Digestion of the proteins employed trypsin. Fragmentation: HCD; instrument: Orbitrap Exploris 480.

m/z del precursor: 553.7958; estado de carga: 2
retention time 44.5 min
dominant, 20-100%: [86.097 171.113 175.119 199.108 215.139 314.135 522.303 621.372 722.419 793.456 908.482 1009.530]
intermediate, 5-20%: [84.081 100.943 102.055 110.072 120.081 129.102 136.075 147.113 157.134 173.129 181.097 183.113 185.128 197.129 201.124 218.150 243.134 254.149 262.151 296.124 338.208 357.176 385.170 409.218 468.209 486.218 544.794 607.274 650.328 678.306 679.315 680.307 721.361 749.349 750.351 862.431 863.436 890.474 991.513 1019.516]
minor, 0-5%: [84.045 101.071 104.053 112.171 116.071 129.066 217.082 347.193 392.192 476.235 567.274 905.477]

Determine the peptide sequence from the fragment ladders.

The precursor ion at m/z 553.7958 carries charge 2+, so its neutral mass is 1105.577 Da.

y series | from C-terminus | start H2O + H+ (19.018):
y1 175.119: +156.101 = R
y2 262.151: +87.032 = S
y3 409.218: +147.067 = F
y4 522.303: +113.085 = L/I
y5 621.372: +99.069 = V
y6 722.419: +101.047 = T
y7 793.456: +71.037 = A
y8 908.482: +115.026 = D
y9 1009.530: +101.048 = T
Remainder from the last y ion to MH+: 97.05 = P

b-ion series, N-terminus onward, starting at 1.007 (a proton):
b2 199.108: +198.101 = a gap that may be P + T (this step gives no order)
b3 314.135: +115.027 = D
b4 385.170: +71.035 = A
b5 486.218: +101.048 = T

The spectrum matches PTDATVIFSR, whose calculated mass is 1105.577 Da. Telling L from I takes more than these masses.

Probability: 99%
Assignments: 86.10 (imm L/I), 120.08 (imm F), 171.11 (a2), 173.13 (internal TV-CO), 175.12 (y1), 181.10 (b2-H2O), 183.11 (internal TV-H2O), 199.11 (b2), 201.12 (internal TV), 217.08 (internal TD), 262.15 (y2), 296.12 (b3-H2O), 314.14 (b3), 357.18 (a4), 385.17 (b4), 392.19 (y3-NH3), 409.22 (y3), 468.21 (b5-H2O), 486.22 (b5), 522.30 (y4), 544.79 (prec-H2O^2), 567.27 (b6-H2O), 621.37 (y5), 722.42 (y6), 793.46 (y7), 890.47 (y8-H2O), 908.48 (y8), 991.51 (y9-H2O), 1009.53 (y9)